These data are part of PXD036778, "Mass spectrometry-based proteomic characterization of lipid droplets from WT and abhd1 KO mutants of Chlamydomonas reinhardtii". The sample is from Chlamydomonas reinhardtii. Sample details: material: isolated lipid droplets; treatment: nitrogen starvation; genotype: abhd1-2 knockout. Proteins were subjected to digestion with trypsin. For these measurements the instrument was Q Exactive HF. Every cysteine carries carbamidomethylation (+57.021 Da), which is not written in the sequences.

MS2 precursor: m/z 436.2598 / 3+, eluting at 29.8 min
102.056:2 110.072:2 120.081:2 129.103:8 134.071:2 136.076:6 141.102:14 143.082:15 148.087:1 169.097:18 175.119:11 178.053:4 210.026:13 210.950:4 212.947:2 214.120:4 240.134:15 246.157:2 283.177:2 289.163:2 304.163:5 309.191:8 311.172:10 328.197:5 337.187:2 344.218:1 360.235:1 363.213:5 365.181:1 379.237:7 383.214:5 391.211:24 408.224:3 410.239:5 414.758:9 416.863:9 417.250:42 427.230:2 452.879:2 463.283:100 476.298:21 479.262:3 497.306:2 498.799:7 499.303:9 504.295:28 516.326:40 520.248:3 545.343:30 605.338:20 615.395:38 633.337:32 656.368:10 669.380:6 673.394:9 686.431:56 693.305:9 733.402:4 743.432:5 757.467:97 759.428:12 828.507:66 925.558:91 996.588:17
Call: AAAPAPAAAVVKNR - 99%
Mods: none
Error: +4.5 ppm
Bonds covered: 11 of 13
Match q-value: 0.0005
Species: Chlamydomonas reinhardtii
Order not shown by the fragments: V11-K12
Identified fragments:
102.056 2 none
110.072 2 none
120.081 2 none
129.103 8 none
134.071 2 none
136.076 6 none
141.102 14 int AP-CO
143.082 15 b2
148.087 1 none
169.097 18 int AP
175.119 11 y1
178.053 4 none
210.026 13 none
210.950 4 none
212.947 2 none
214.120 4 b3
240.134 15 int AAP
246.157 2 none
283.177 2 a4
289.163 2 y2
304.163 5 none
309.191 8 none
311.172 10 b4
328.197 5 none
337.187 2 int APAP
344.218 1 none
360.235 1 none
363.213 5 none
365.181 1 none
379.237 7 y7++
383.214 5 none
391.211 24 none
408.224 3 int PAPAA
410.239 5 int PAAAV
414.758 9 y8++
416.863 9 none
417.250 42 none
427.230 2 none
452.879 2 none
463.283 100 y9++
476.298 21 none
479.262 3 b6
497.306 2 none
498.799 7 y10++
499.303 9 y4-NH3
504.295 28 none
516.326 40 y4
520.248 3 none
545.343 30 none
605.338 20 none
615.395 38 y5
633.337 32 none
656.368 10 none
669.380 6 none
673.394 9 none
686.431 56 y6
693.305 9 none
733.402 4 none
743.432 5 none
757.467 97 y7
759.428 12 none
828.507 66 y8
925.558 91 y9
996.588 17 y10
Probably co-isolated: RAYLEQKLER [z=3] - y2 304.16, b3 391.21, b4 504.30, y4 545.34, b5 633.34